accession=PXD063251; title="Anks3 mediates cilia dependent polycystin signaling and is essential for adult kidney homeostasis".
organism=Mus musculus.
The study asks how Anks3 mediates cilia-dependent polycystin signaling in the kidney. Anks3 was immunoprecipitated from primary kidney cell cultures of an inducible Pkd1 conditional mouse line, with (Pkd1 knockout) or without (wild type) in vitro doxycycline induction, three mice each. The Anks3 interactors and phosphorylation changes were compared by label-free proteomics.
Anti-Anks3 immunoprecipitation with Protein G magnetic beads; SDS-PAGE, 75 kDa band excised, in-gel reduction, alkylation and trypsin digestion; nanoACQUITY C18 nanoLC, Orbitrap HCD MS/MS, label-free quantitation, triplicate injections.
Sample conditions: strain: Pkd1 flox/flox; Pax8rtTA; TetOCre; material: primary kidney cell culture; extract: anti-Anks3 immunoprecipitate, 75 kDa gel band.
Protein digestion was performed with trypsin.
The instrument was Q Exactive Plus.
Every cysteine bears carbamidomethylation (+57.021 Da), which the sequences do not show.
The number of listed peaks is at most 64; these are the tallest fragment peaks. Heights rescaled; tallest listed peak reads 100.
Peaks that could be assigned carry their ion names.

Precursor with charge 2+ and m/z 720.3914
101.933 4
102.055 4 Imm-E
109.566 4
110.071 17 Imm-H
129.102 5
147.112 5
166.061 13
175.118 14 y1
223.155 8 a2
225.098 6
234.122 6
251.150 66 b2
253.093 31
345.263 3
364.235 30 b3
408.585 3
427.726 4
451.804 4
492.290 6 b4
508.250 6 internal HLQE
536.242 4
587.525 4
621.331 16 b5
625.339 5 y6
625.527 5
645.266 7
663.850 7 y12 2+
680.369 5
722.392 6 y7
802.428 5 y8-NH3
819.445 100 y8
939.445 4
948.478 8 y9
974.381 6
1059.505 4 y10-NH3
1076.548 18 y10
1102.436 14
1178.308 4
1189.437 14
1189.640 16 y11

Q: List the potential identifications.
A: LHLQEPPPPQAGR (confident)